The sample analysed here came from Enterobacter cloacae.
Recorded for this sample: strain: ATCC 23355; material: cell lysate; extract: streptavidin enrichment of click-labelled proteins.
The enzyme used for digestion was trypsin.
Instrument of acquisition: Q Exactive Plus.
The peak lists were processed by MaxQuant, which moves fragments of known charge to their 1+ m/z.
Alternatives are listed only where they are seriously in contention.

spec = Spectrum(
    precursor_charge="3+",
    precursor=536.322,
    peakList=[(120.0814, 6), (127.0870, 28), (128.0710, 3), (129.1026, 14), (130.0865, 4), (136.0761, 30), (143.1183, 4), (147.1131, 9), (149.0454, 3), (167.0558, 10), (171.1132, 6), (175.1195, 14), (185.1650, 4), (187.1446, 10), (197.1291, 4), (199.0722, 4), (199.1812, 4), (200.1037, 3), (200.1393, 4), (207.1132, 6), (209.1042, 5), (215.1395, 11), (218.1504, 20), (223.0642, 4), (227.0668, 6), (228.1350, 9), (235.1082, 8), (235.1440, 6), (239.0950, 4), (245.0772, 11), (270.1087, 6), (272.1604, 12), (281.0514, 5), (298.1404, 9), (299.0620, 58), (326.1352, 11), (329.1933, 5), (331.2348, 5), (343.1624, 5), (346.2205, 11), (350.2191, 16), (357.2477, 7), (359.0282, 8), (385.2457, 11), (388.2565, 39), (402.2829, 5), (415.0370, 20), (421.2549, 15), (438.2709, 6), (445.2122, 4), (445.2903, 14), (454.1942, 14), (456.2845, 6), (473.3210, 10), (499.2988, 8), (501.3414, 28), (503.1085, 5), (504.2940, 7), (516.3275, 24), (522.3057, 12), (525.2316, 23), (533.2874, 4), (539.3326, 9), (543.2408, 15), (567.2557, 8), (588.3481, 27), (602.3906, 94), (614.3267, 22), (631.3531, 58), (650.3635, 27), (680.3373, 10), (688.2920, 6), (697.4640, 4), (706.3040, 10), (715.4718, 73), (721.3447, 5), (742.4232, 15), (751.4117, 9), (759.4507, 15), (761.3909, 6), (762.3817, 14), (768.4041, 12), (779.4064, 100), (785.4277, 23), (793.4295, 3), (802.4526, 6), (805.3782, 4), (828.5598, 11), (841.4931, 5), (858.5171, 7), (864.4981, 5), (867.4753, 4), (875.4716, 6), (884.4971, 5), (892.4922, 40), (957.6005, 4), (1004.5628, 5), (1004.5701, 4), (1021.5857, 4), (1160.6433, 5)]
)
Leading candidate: VLHATQELITLGLAK
Chance of being right: 99%
Elemental formula: C73H127N19O21
Explained intensity: 44%
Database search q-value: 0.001
Precursor neutral mass: 1605.944 Da
What each peak is: y1-H2O 129.1026, y1-NH3 130.0865, y1 147.1131, a2 185.1650, y2-H2O 200.1393, y2 218.1504, TLG internal 272.1604, y3 331.2348, b3 350.2191, ITLG internal 385.2457, y4 388.2565, b4 421.2549, y5 501.3414, b5-H2O 504.2940, b5 522.3057, y6 602.3906, b6 650.3635, y7-H2O 697.4640, y7 715.4718, a7 751.4117, b7-H2O 761.3909, b7-NH3 762.3817, b7 779.4064, y8 828.5598, a8 864.4981, b8-NH3 875.4716, b8 892.4922, y9 957.6005